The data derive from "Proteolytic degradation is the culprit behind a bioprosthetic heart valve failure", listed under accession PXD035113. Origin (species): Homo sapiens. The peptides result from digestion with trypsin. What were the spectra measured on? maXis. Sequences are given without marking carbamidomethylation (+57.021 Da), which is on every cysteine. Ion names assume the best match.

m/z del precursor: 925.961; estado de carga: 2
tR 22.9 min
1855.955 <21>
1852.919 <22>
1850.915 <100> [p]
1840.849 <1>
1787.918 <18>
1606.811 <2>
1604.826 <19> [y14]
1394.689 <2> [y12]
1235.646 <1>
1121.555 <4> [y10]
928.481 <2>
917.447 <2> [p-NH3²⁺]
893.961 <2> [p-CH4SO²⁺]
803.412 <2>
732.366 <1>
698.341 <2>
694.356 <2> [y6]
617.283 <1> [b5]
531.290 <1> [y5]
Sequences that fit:
* VM(ox)PICLPSKDYAEVGR [90%]
Chemical formula: C80H131N21O25S2 | Monoisotopic mass: 1849.9066 Da | Intensity explained: 65% | Cleavages seen: 6 of 15 | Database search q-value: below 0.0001 | Organism: Homo sapiens | Measured neutral mass: 1849.907 Da